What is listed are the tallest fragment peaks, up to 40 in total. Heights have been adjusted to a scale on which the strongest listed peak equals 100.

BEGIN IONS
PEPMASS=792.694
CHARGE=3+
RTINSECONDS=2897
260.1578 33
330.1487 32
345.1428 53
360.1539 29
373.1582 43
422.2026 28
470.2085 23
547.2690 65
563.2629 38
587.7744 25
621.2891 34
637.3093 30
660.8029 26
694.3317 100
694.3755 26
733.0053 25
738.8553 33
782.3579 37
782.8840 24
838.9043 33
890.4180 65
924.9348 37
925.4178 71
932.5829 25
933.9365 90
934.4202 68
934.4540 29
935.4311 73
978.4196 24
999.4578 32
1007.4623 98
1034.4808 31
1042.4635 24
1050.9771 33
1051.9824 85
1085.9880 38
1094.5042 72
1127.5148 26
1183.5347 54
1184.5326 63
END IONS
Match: STSSFSCLSRHGGGGGGFGGGGFGSR
Match confidence: fairly confident
Other contenders: n/a
PTMs: none | Calculated monoisotopic mass: 2375.0461 Da | Explained intensity: 56% | Bonds covered: 12 of 25 | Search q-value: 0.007 | Protein match: Keratin, type II cytoskeletal 2 epidermal (KRT2, P35908) | Position in protein: 36-61 | Observed mass: 2375.060 Da | Stretches of unproven order: S1-T2, G12-F18, G20-R26
Ions assigned: b4-18 (345.1428), y6-17 (563.2629), y7 (637.3093), y16(2+) (660.8029), y8 (694.3317), y17(2+) (738.8553), y18(2+) (782.3579), y19(2+) (838.9043), y20(2+) (890.4180), y21-18(2+) (924.9348), y21-17(2+) (925.4178), y21(2+) (933.9365), y22(2+) (1007.4623), y23-17(2+) (1042.4635), y23(2+) (1050.9771), y24-17(2+) (1085.9880), y24(2+) (1094.5042), y15 (1183.5347), y15 13C (1184.5326)

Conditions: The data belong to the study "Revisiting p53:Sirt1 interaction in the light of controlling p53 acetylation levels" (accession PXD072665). The sample analysed here came from Homo sapiens. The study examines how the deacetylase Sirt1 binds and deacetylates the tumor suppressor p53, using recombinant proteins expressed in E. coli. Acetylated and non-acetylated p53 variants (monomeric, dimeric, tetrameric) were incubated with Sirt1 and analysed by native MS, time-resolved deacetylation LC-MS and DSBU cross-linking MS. Experimental condition: material: recombinant Sirt1; treatment: DSBU cross-linking; extract: AspN and trypsin digest. Enzyme used for proteolysis: trypsin.